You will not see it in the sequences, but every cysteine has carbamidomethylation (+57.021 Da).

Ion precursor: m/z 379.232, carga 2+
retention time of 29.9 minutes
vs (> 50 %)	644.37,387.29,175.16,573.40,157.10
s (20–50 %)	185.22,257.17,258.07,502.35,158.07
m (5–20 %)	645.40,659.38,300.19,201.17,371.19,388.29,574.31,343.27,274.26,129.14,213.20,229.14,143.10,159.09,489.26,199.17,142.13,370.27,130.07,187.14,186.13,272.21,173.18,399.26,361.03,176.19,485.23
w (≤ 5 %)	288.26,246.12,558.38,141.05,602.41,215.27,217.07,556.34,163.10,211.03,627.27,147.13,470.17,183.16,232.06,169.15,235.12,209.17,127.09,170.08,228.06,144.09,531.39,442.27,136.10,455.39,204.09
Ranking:
1. IAADIVR 0.50
2. IAADLVR 0.50
Mass alone cannot separate the I and L versions.
Identified fragments, taking the likeliest candidate: 175.16 -> y_1, 274.26 -> y_2, 387.29 -> y_3, 502.35 -> y_4, 573.40 -> y_5, 644.37 -> y_6, 185.22 -> b_2, 371.19 -> b_4, 257.17 -> y_2-NH3, 556.34 -> y_5-NH3, 343.27 -> a_4, 157.10 -> a_2 or y_1-H2O, 388.29 -> y_3 M+1, 574.31 -> y_5 M+1, 645.40 -> y_6 M+1

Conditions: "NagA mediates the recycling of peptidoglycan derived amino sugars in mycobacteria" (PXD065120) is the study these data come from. Organism(s): Mycolicibacterium smegmatis. Recorded for this sample: material: whole cells; medium: Middlebrook 7H9; time: mid-exponential phase (OD600 0.8); genotype: nagA deletion mutant. Digestion protease: trypsin. Acquisition instrument: Orbitrap Fusion. Expect fragment mass errors of up to 0.5 m/z.